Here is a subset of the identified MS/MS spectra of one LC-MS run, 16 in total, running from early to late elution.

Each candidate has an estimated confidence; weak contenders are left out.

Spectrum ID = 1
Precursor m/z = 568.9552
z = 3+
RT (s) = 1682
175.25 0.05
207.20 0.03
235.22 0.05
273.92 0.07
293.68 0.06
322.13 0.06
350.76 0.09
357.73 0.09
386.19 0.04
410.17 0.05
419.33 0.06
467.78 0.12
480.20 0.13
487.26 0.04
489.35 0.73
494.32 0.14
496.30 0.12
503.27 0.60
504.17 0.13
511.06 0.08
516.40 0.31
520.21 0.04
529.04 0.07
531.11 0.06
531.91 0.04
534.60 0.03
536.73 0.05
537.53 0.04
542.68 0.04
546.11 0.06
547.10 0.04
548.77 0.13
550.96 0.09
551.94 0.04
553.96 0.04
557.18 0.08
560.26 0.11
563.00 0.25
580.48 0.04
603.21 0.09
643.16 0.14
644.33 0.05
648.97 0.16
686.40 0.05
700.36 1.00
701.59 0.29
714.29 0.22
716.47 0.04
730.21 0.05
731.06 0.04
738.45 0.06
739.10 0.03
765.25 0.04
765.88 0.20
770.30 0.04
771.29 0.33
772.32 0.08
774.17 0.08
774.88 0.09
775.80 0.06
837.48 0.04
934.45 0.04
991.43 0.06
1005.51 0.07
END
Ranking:
* (+229.16)-GGGAGGGAGPHPGHYAR: 99%
Identified fragments: 350.76: y6^2 | 357.73: b8^2 | 386.19: b9^2 | 467.78: y8^2 | 494.32: b11-18^2 | 496.30: y9^2 | 503.27: b11^2 | 511.06: b16^3 or b5-18 | 546.11: y4 | 560.26: y11^2 | 563.00: precursor-18^3 | 603.21: y5 | 643.16: b7 | 644.33: b7 isotope | 648.97: b14^2 | 700.36: y6 | 714.29: b8 | 730.21: b15^2 | 765.88: b16^2 | 771.29: b9 | 772.32: b9 isotope | 837.48: y7 | 934.45: y8 | 991.43: y9 | 1005.51: b11

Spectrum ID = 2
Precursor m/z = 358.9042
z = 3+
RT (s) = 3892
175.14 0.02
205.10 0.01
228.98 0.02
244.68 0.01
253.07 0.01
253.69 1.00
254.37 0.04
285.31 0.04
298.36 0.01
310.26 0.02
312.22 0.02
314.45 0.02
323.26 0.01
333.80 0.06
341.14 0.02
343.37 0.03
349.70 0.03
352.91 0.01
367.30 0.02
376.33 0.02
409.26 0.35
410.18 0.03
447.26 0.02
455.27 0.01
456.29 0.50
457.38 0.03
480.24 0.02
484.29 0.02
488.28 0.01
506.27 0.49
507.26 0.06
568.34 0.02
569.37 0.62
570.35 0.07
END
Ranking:
* (+229.16)-IIIPPHR: 99%
Identified fragments: 175.14: y1 | 253.69: y4^2 | 333.80: b4^2 | 343.37: b1 | 409.26: y3 | 410.18: y3 isotope | 456.29: b2 | 457.38: b2 isotope | 506.27: y4 | 507.26: y4 isotope | 569.37: b3 | 570.35: b3 isotope

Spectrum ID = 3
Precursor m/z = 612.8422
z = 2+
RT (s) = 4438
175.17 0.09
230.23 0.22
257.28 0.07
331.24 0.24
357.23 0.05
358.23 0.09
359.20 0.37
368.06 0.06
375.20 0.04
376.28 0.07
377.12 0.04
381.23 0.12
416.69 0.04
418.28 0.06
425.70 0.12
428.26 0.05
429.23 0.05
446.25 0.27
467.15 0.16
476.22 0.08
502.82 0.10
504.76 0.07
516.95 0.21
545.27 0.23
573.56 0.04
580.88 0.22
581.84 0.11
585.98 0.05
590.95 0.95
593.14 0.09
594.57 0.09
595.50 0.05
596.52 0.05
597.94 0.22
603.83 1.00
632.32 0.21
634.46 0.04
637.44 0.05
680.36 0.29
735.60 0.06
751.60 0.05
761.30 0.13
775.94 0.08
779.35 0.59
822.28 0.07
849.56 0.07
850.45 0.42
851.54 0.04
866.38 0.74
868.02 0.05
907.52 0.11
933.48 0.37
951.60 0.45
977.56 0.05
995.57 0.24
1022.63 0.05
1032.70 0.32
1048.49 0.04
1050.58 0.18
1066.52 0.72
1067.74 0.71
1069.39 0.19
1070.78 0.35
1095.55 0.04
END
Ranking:
* (+229.16)-ESVSFATVR: 99%
Identified fragments: 175.17: y1 | 331.24: a1 | 357.23: y3-18 | 358.23: y3-17 | 359.20: b1 | 375.20: y3 | 381.23: y7-18^2 | 418.28: a2 | 446.25: b2 or y4 | 545.27: b3 | 603.83: precursor-18^2 | 632.32: b4 | 680.36: y6 | 761.30: b5-18 | 779.35: y7 or b5 | 850.45: b6 | 851.54: b6 isotope | 866.38: y8 | 933.48: b7-18 | 951.60: b7 | 1022.63: a8 | 1050.58: b8

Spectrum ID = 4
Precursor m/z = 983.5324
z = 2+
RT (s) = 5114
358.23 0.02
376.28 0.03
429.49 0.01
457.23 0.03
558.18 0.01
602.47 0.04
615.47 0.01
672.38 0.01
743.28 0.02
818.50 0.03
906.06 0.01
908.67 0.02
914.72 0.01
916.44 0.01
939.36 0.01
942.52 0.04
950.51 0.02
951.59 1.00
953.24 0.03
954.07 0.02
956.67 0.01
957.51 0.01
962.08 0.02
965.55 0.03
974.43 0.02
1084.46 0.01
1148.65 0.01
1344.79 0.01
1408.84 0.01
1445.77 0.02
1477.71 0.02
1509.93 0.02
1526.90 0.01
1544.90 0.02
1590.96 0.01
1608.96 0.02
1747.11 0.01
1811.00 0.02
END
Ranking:
* (+229.16)-QVTGGAM(+15.99)EESELIK(+229.16): 90%
Identified fragments: 376.28: y1 | 457.23: b2 | 602.47: y3 | 818.50: y5 | 974.43: precursor-18^2 | 1477.71: b12

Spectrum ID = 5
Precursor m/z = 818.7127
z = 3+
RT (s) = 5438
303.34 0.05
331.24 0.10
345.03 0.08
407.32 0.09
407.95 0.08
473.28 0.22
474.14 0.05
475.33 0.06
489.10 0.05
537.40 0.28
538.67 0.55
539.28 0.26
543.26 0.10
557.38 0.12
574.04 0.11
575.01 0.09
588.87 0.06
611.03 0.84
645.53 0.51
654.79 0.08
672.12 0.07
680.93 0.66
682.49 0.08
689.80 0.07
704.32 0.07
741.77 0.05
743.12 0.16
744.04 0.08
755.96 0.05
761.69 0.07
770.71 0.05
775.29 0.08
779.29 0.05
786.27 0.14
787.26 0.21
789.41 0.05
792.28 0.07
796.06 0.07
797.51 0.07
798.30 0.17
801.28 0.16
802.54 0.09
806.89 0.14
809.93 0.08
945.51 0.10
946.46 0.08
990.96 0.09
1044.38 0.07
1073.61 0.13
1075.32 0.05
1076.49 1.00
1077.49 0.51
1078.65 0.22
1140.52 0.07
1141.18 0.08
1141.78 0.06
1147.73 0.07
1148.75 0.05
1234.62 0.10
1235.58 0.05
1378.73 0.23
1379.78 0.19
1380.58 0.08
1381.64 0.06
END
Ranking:
* (+229.16)-TPDEAAMQFSAPC(+57.02)DQTTQAR: 99%
Identified fragments: 303.34: a1 | 331.24: b1 | 473.28: b7^2 | 475.33: y4 | 537.40: b8^2 | 538.67: y9^2 | 543.26: b3 | 611.03: b9^2 | 645.53: b10-18^2 | 654.79: b10^2 | 680.93: b11-18^2 | 682.49: y12-18^2 | 689.80: b11^2 | 704.32: y6 | 945.51: b7 | 1073.61: b8 | 1076.49: y9 | 1077.49: y9 isotope | 1140.52: b19^2 | 1234.62: y11 | 1235.58: y11 isotope | 1378.73: b11 | 1379.78: b11 isotope

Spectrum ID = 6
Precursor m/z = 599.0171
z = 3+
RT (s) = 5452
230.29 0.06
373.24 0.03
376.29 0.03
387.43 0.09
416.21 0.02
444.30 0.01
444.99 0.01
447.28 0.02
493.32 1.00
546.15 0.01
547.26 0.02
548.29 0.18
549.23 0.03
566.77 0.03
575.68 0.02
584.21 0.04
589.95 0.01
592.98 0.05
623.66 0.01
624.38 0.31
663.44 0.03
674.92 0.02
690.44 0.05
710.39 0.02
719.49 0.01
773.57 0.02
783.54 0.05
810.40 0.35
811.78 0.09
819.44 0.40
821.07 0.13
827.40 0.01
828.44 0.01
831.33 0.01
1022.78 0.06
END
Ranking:
* (+229.16)-WK(+229.16)PDFDTAK(+229.16): 99%
Identified fragments: 376.29: y1 | 387.43: b2^2 | 416.21: b1 | 447.28: y2 | 493.32: b4^2 | 548.29: y3 | 549.23: y3 isotope | 566.77: b5^2 | 592.98: precursor-18^3 | 624.38: b6^2 | 663.44: y4 | 690.44: y8^2 | 810.40: y5

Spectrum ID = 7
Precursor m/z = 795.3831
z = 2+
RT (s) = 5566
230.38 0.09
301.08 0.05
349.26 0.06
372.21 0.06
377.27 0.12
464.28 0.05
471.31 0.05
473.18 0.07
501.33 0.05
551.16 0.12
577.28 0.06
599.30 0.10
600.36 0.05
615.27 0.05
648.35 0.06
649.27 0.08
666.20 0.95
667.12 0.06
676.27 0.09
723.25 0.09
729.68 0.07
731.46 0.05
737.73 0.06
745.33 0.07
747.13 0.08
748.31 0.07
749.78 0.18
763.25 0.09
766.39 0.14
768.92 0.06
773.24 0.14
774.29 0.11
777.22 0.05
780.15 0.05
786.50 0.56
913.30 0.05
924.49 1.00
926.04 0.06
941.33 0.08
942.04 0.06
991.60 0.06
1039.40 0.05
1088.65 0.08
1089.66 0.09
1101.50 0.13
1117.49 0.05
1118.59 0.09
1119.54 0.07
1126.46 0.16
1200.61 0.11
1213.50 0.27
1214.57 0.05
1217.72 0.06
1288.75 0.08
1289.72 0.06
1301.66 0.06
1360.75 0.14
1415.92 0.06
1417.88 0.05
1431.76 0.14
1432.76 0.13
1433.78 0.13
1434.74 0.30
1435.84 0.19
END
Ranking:
* (+229.16)-FSSDGAFC(+57.02)VTGGR: 99%
Identified fragments: 349.26: a1 | 372.21: y4-18 | 377.27: b1 | 464.28: b2 | 471.31: y5-18 | 551.16: b3 | 648.35: b4-18 | 649.27: y6 | 666.20: b4 | 667.12: b4 isotope | 723.25: b5 | 766.39: a6 | 786.50: precursor-18^2 | 924.49: y9 | 941.33: b7 | 1039.40: y10 | 1101.50: b8 | 1126.46: y11 | 1200.61: b9 | 1213.50: y12 | 1214.57: y12 isotope | 1301.66: b10

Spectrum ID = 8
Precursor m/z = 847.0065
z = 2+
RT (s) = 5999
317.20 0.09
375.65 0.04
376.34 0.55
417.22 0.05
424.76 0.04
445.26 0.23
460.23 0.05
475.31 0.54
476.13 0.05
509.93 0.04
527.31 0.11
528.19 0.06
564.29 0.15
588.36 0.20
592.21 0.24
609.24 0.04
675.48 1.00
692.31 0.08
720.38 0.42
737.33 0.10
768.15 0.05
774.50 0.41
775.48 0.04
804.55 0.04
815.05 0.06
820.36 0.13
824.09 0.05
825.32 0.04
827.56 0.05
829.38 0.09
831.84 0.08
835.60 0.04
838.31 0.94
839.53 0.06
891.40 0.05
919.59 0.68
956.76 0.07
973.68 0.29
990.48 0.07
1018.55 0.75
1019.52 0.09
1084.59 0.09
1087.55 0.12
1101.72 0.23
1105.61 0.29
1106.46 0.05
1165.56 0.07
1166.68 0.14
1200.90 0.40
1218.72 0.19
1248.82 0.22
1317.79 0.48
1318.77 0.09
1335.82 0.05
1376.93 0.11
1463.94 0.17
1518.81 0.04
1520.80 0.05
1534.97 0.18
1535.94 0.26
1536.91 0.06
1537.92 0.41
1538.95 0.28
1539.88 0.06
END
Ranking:
* (+229.16)-SQFQQAVSIVK(+229.16): 99%
Identified fragments: 317.20: b1 | 376.34: y1 | 417.22: a2 | 445.26: b2 | 475.31: y2 | 476.13: y2 isotope | 564.29: a3 | 588.36: y3 | 592.21: b3 | 675.48: y4 | 692.31: a4 | 720.38: b4 | 774.50: y5 | 775.48: y5 isotope | 827.56: y6-18 | 838.31: precursor-18^2 | 919.59: b6 | 956.76: y7-17 | 973.68: y7 | 990.48: a7 | 1018.55: b7 | 1019.52: b7 isotope | 1084.59: y8-17 | 1087.55: b8-18 | 1101.72: y8 | 1105.61: b8 | 1106.46: b8 isotope | 1218.72: b9 | 1248.82: y9 | 1317.79: b10 | 1318.77: b10 isotope | 1376.93: y10

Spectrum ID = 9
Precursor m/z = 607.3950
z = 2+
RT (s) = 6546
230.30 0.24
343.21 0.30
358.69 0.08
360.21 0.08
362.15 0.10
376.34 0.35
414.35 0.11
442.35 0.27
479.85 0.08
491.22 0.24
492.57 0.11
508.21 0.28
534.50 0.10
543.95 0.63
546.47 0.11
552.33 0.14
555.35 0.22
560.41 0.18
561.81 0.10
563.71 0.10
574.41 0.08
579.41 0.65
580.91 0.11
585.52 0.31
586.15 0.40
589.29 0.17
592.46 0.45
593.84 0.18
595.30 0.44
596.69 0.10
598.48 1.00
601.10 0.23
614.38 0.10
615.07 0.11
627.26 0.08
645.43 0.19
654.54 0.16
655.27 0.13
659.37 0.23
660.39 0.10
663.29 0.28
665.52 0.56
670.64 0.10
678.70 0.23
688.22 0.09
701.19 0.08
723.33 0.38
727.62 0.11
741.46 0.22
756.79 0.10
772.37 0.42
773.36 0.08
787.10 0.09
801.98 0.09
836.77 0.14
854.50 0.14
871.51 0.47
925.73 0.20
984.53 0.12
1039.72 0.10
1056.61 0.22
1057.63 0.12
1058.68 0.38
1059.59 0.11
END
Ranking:
* (+229.16)-LVLVSIANR: 99%
Identified fragments: 343.21: b1 | 360.21: y3 | 414.35: a2 | 442.35: b2 | 555.35: b3 | 560.41: y5 | 598.48: precursor-18^2 | 654.54: b4 | 659.37: y6 | 660.39: y6 isotope | 741.46: b5 | 772.37: y7 | 773.36: y7 isotope | 854.50: b6 or y8-17 | 871.51: y8 | 925.73: b7 | 1039.72: b8

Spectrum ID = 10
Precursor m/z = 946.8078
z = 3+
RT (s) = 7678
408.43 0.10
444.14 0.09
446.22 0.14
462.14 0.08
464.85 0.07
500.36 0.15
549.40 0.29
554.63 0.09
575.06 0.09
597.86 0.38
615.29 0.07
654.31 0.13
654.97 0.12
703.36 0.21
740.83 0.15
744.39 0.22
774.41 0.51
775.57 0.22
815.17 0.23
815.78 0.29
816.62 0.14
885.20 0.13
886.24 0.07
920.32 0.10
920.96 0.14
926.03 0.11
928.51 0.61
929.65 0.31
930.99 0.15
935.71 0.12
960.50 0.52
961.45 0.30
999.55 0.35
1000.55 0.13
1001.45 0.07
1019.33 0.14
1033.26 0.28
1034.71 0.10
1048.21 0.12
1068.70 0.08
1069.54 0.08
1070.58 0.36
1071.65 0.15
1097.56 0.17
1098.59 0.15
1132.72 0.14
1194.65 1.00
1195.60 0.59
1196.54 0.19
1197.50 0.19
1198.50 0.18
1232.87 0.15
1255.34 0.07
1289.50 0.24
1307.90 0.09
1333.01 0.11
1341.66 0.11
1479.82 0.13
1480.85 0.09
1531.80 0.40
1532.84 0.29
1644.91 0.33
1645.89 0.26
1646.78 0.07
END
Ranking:
* (+229.16)-TLGGGEAIAAC(+57.02)EGDLPHWAQEALSR: 99%
Identified fragments: 446.22: y4 | 464.85: b8^2 | 549.40: y9^2 | 597.86: y10^2 | 615.29: b5 | 654.31: y11^2 | 703.36: y6 | 740.83: y13^2 | 744.39: b6 | 774.41: y7 | 775.57: y7 isotope | 885.20: y15^2 | 920.32: y16^2 | 928.51: b8 | 929.65: b8 isotope | 930.99: b17-18^2 | 960.50: y8 | 961.45: y8 isotope | 999.55: b9 | 1000.55: b9 isotope | 1033.26: b18^2 | 1048.21: y19^2 | 1068.70: b19^2 | 1070.58: b10 | 1071.65: b10 isotope | 1097.56: y9 | 1132.72: b20^2 | 1194.65: y10 | 1195.60: y10 isotope | 1232.87: b22^2 | 1333.01: b24^2 | 1341.66: b12-18 | 1479.82: y13 | 1480.85: y13 isotope | 1531.80: b14 | 1532.84: b14 isotope | 1644.91: b15 | 1645.89: b15 isotope

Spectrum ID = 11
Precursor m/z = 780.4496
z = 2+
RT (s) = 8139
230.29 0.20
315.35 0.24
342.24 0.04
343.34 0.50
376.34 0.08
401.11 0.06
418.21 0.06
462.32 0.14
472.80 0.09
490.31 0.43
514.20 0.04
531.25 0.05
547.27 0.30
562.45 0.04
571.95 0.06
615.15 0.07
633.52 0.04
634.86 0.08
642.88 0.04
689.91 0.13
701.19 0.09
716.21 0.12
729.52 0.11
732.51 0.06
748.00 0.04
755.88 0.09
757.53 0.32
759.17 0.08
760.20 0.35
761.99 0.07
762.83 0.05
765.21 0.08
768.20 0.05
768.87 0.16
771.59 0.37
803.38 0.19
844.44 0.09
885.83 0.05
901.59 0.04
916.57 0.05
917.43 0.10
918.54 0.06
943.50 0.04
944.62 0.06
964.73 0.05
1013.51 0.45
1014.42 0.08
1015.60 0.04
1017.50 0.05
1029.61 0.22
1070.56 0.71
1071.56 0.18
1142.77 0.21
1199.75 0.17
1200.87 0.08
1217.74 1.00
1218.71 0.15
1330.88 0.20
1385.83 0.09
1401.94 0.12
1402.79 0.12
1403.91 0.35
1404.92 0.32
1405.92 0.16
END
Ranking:
* (+229.16)-LFGPISGQLGWR: 99%
Identified fragments: 315.35: a1 | 343.34: b1 | 401.11: y3-17 | 418.21: y3 | 462.32: a2 | 490.31: b2 | 514.20: y4-17 | 531.25: y4 | 547.27: b3 | 729.52: a5 | 757.53: b5 | 771.59: precursor-18^2 | 803.38: y7 | 844.44: b6 | 901.59: b7 | 916.57: y8 | 1013.51: y9 | 1014.42: y9 isotope | 1029.61: b8 | 1070.56: y10 | 1071.56: y10 isotope | 1142.77: b9 | 1199.75: b10 | 1200.87: b10 isotope | 1217.74: y11 | 1218.71: y11 isotope | 1385.83: b11

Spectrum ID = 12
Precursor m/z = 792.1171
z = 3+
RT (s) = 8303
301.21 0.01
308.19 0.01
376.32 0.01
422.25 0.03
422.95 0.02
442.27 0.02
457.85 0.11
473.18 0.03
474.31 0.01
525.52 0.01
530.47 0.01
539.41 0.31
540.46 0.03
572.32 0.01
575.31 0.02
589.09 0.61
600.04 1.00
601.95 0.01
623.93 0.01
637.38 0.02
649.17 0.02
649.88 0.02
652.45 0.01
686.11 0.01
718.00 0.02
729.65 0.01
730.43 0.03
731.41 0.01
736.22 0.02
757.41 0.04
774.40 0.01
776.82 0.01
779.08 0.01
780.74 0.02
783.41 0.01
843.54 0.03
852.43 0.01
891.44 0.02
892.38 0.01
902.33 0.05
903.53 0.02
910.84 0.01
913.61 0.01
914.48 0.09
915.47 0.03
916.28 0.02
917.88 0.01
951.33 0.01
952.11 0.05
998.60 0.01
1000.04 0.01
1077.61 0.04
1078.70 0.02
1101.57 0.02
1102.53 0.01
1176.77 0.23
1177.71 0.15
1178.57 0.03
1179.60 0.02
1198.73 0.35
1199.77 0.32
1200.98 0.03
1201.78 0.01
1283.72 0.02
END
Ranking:
* (+229.16)-LVSSGGIAYVPPLPYSGAQLR: 90%
Identified fragments: 422.25: b7^2 | 457.85: b8^2 | 539.41: b9^2 | 589.09: b10^2 | 600.04: y11^2 | 730.43: b6 | 731.41: b6 isotope | 757.41: y14-18^2 | 843.54: b7 | 914.48: b8 | 915.47: b8 isotope | 1077.61: b9 | 1078.70: b9 isotope | 1101.57: y10 | 1102.53: y10 isotope | 1176.77: b10 | 1177.71: b10 isotope | 1198.73: y11 | 1199.77: y11 isotope

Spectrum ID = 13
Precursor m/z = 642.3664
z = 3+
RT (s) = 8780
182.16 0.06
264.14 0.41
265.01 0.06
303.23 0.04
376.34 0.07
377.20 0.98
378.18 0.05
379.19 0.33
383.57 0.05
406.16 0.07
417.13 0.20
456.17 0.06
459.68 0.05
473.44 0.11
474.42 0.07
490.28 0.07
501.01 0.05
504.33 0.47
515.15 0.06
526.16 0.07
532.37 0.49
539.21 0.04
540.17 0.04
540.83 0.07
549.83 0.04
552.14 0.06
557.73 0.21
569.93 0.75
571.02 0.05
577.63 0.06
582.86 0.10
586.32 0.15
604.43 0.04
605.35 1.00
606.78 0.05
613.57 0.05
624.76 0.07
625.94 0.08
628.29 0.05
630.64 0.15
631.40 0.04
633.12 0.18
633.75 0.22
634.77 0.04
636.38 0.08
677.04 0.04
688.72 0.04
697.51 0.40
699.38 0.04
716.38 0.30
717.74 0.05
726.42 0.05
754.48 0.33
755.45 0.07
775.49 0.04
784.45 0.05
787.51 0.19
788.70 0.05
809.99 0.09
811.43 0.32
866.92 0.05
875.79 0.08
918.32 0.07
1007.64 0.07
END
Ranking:
* (+229.16)-ALVGAIGPVMAALDNQR: 99%
Identified fragments: 303.23: y2 | 417.13: y3 | 459.68: y8^2 | 504.33: b9^2 | 532.37: y4 | 557.73: y10^2 | 569.93: b10^2 | 586.32: y11^2 | 605.35: b11^2 | 628.29: y5-17 | 633.75: y12-18^2 | 636.38: precursor-18^3 | 697.51: b13^2 | 716.38: y6 | 754.48: b6 | 755.45: b6 isotope | 787.51: y7 | 788.70: y7 isotope | 811.43: b7 | 875.79: b16^2 | 918.32: y8 | 1007.64: b9

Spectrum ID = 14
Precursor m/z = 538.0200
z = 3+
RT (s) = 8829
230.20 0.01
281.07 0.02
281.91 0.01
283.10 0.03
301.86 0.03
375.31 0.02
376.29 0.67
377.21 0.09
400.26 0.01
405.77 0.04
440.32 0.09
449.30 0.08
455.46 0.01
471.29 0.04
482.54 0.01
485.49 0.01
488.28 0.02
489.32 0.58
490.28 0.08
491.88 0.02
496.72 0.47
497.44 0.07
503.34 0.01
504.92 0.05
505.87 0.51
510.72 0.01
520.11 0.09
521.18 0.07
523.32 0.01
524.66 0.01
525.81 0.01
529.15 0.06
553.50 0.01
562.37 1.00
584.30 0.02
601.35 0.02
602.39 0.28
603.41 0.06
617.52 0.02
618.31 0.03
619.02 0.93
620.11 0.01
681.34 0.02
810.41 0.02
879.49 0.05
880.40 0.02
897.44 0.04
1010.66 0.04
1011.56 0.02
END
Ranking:
* (+229.16)-LAGPLESLILK(+229.16): 99%
Identified fragments: 301.86: y3^2 | 376.29: y1 | 377.21: y1 isotope | 405.77: b6^2 | 440.32: b7-18^2 | 449.30: b7^2 | 489.32: y2 | 490.28: y2 isotope | 496.72: b8-18^2 | 505.87: b8^2 | 562.37: b9^2 | 602.39: y3 | 603.41: y3 isotope | 619.02: b10^2 | 681.34: b5 | 879.49: b7-18 | 880.40: b7-18 isotope | 897.44: b7 | 1010.66: b8 | 1011.56: b8 isotope

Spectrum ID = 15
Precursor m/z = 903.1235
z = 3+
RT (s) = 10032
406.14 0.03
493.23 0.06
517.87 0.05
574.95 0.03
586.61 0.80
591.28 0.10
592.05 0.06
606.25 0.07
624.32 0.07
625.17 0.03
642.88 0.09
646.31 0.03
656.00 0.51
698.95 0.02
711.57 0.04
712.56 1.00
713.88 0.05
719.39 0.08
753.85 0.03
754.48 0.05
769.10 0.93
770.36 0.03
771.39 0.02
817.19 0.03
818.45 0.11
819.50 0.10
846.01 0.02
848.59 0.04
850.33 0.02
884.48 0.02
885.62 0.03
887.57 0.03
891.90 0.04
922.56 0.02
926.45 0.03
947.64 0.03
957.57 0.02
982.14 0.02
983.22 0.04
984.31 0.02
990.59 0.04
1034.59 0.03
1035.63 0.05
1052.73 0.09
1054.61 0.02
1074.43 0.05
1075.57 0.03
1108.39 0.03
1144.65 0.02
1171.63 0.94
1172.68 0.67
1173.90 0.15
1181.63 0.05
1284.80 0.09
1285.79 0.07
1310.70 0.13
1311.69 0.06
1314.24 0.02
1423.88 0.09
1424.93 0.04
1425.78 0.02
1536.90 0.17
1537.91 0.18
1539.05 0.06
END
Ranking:
* (+229.16)-GFGDIVSFEEIIPPEMAAAEEAR: 99%
Identified fragments: 586.61: y11^2 | 591.28: b9^2 | 606.25: b4 | 642.88: y12^2 | 646.31: y6 | 656.00: b10^2 | 712.56: b11^2 | 719.39: b5 | 769.10: b12^2 | 818.45: b6 | 848.59: y8 | 887.57: b7-18 | 1034.59: b8-18 | 1052.73: b8 | 1074.43: y10 | 1075.57: y10 isotope | 1171.63: y11 | 1172.68: y11 isotope | 1181.63: b9 | 1284.80: y12 | 1285.79: y12 isotope | 1310.70: b10 | 1311.69: b10 isotope | 1423.88: b11 | 1424.93: b11 isotope | 1536.90: b12 | 1537.91: b12 isotope

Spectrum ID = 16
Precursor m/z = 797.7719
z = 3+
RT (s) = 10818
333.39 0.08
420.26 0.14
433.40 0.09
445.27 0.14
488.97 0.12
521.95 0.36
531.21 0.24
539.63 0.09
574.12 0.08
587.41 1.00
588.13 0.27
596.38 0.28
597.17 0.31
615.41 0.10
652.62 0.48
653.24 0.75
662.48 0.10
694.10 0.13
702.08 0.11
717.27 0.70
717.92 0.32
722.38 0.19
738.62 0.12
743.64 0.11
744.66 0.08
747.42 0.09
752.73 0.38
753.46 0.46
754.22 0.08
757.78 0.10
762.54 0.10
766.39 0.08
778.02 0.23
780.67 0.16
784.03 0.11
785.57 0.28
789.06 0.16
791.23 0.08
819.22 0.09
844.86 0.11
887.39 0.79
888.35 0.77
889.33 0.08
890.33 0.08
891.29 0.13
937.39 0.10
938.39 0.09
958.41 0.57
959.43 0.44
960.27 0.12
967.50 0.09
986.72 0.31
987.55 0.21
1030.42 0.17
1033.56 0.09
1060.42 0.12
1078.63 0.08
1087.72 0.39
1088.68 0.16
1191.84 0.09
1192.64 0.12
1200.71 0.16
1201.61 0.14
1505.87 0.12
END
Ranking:
* (+229.16)-TLIDFASTLIEAPEQLSTGR: 90%
Identified fragments: 333.39: y3 | 420.26: y4 | 653.24: b10^2 | 717.27: b11^2 | 752.73: b12^2 | 778.02: y15-18^2 | 887.39: y8 | 958.41: y9 | 959.43: y9 isotope | 986.72: b16^2 | 1078.63: b8 | 1087.72: y10 | 1088.68: y10 isotope | 1200.71: y11 | 1201.61: y11 isotope

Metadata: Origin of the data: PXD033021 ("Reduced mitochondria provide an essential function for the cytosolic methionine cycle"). organism=Paratrimastix pyriformis. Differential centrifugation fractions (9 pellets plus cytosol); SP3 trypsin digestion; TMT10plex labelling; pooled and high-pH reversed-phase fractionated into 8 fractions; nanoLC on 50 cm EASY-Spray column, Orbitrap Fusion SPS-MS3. Experimental condition: material: cells; tmt channels: differential centrifugation subcellular fractions (LOPIT). Enzymatic digestion was performed using trypsin. MS instrument: Orbitrap Fusion | fragmentation: CID. Fragments were measured at unit resolution, so match them within 0.5 m/z.